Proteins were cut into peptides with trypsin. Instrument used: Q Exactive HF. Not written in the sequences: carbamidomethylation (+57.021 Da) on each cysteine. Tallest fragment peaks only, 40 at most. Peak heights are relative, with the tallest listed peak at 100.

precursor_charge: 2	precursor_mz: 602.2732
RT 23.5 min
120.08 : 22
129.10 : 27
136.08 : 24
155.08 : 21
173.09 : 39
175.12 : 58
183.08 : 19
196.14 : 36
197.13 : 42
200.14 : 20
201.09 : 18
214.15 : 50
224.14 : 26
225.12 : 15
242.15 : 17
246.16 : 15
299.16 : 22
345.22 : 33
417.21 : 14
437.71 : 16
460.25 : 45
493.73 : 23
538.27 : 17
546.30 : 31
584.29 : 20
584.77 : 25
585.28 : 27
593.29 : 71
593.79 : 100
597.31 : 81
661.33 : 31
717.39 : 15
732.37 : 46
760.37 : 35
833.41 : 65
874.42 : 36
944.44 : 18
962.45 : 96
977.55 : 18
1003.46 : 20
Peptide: EAENYHDVAR 99%
Elemental formula: C50H74N16O19; Cleavages seen: 8 of 9; Order taken from the database: E1-A2
Peak identities:
mz,ion
175.12,y1
246.16,y2
345.22,y3
460.25,y4
597.31,y5
299.16,y5²⁺
760.37,y6
874.42,y7
437.71,y7²⁺
1003.46,y8
201.09,b2
493.73,y8-NH3²⁺
183.08,b2-H2O
173.09,a2
136.08,Y immonium